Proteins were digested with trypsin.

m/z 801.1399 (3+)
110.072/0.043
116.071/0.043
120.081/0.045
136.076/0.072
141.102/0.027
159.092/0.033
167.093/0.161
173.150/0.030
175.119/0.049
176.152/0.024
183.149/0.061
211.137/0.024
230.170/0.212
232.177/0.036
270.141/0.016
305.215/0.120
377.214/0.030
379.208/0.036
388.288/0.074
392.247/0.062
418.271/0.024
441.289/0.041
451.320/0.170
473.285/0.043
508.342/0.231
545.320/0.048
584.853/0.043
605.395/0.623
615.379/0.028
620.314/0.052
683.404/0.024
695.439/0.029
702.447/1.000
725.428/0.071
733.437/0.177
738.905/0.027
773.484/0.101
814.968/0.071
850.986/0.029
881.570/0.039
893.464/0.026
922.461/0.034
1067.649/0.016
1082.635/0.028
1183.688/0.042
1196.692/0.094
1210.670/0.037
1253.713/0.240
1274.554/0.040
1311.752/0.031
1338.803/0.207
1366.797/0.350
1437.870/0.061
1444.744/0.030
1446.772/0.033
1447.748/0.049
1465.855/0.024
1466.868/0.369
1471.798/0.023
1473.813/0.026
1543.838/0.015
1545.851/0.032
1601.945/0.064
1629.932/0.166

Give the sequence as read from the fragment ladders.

The uncharged mass of the precursor at m/z 801.1399 (3+) is 2400.398 Da.

y ions read from the C-terminal end; the starting point is water plus a proton (19.018):
y1 451.320: +432.302 = K(+304.21)
y2 508.342: +57.022 = G
y3 605.395: +97.053 = P
y4 702.447: +97.052 = P
y5 773.484: +71.037 = A
Last y -> MH+ (whole peptide): 1627.92 = a stretch that the mass alone does not identify

Beginning at a proton (1.007), read the b ions from the N-terminus:
b1 392.247: +391.240 = S with the terminal +304.21
b3 881.570: +489.323 = a gap (could be G + K(+304.21), in either order)
b4 1067.649: +186.079 = W
b5 1196.692: +129.043 = E
b6 1253.713: +57.021 = G
b7 1366.797: +113.084 = L/I
b8 1465.855: +99.058 = V

Across the two ladders, b 1465.855 to the complement of y 773.484: 163.07 = Y

Reading, N- to C-terminus: [+304.2071]-S[489.323 Da]WEGLVYAPPGK[+304.2071] (unresolved stretches are given as masses). Mass does not tell L from I, so L stands for either.

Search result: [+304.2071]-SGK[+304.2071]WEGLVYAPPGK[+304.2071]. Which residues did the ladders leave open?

- GK[+304.2071]: calculated 489.324, observed 489.323
Its calculated mass is 2400.399 Da, and the precursor gives 2400.398.

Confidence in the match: 99%
Peak labels:
ion	m/z
immonium Y	136.076
immonium W	159.092
tag ion	305.215
b1	392.247
b3++	441.289
y1	451.320
y2	508.342
y3	605.395
y4	702.447
b8++	733.437
y5	773.484
b9++	814.968
b3	881.570
b4	1067.649
b5	1196.692
b6	1253.713
a7	1338.803
b7	1366.797
a8	1437.870
b8	1465.855